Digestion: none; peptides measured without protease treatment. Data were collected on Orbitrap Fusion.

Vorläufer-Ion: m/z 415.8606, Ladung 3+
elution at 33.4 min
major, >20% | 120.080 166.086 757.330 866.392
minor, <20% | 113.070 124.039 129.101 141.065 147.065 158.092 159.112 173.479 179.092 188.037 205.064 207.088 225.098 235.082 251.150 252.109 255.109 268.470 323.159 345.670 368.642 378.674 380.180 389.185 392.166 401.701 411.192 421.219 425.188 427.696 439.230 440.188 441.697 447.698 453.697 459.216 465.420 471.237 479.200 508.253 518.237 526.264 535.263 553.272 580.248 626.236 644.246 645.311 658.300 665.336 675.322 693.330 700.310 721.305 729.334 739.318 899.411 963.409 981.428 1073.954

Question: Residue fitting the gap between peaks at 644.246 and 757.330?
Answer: Observed difference: 113.084. Matching residue: leucine or isoleucine (L/I). Residue mass: 113.084.

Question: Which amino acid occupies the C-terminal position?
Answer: F, that is, phenylalanine.

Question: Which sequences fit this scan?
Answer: {"GM[Oxidation]NHSTLHSVF": "high"}

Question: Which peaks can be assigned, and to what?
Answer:
m/z 120.08: imm F
m/z 141.07: b2-CH4SO
m/z 166.09: y1
m/z 205.06: b2
m/z 207.09: HS-H2O internal
m/z 225.10: HS internal
m/z 251.15: LH internal
m/z 252.11: NH internal
m/z 255.11: b3-CH4SO
m/z 392.17: b4-CH4SO
m/z 439.23: HSTL internal
m/z 440.19: NHST internal
m/z 447.70: b8²⁺
m/z 471.24: y4-H2O
m/z 479.20: b5-CH4SO
m/z 580.25: b6-CH4SO
m/z 626.24: b6-H2O
m/z 644.25: b6
m/z 693.33: b7-CH4SO
m/z 729.33: a7
m/z 739.32: b7-H2O
m/z 757.33: b7
m/z 963.41: b9-H2O
m/z 981.43: b9

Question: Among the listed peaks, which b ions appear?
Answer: b2, b6, b7, b8 and b9.

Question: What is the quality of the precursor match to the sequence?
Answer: Using the theoretical m/z of 415.8609, one obtains an error of -0.7 ppm.

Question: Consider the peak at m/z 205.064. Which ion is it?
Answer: Identity of m/z 205.064: b2 - the first 2 residues (GM), charge 1+.

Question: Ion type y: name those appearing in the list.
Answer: y1.